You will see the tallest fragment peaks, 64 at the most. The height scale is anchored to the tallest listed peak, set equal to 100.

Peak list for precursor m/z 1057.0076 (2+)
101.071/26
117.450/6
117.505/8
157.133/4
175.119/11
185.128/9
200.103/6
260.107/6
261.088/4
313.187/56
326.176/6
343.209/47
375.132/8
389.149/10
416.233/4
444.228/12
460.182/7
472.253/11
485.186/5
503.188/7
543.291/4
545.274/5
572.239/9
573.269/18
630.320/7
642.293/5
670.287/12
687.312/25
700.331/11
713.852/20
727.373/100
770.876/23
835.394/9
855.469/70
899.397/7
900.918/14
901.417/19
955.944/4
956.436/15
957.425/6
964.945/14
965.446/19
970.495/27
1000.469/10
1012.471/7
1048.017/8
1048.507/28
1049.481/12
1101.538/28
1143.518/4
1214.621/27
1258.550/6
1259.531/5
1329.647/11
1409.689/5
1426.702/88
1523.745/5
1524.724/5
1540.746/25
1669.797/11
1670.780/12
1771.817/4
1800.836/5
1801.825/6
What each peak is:
- y1 +R, 175.119
- y3 +PA, 343.209
- y4 +E, 472.253
- y5 +A, 543.291
- y6 +S, 630.320
- y7 +P, 727.373
- y8 +K, 855.469
- y9 +D, 970.495
- y10 +M, 1101.538
- y11 +L, 1214.621
- y12 +D, 1329.647
- y13 +P, 1426.702
- y13++, 713.852
- y14 +N, 1540.746
- y14++, 770.876
- y15 +E, 1669.797
- y15++, 835.394
- y16 +M, 1800.836
- y16++, 900.918
- y17++ +Q, 964.945
- y18++ +A, 1000.469
- b2 +LA, 185.128
- b3 +Q, 313.187
- b4 +M, 444.228
- b5 +E, 573.269
- b6 +N, 687.312
- b8 +PD, 899.397
- b9 +L, 1012.471
- b10 +M, 1143.518
- b11 +D, 1258.550
- y17-H2O++, 955.944
- y17-NH3++, 956.436
- b6-NH3, 670.287
- a2, 157.133
- a4, 416.233
- a5, 545.274
- internal AQ, 200.103
- internal QM, 260.107
- internal ME, 261.088
- internal MEN, 375.132
- internal QME, 389.149
- internal QMEN, 503.188
- internal PDLMD, 572.239
- internal PDLMDK, 700.331
- immonium Q, 101.071
- y16++ 13C, 901.417
- y17++ 13C, 965.446
- y16 13C, 1801.825
First choice: LAQMENPDLMDKPSAEPAR [0.99]
Modified residues: none
Molecular formula: C88H145N25O31S2
Mass error: +1.3 ppm
Share of listed intensity explained: 87%
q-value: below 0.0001
Protein match: Sel1 domain protein repeat-containing protein (Amuc_2163, B2UPU2)
Location: 443-461
Protein's organism: Akkermansia muciniphila
Observed mass: 2112.001 Da

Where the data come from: The sample originates from Akkermansia muciniphila ATCC BAA-835. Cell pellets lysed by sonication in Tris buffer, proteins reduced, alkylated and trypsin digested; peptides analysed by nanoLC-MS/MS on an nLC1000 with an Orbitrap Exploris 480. The digest was prepared with trypsin. Acquired on Orbitrap Exploris 480 with HCD.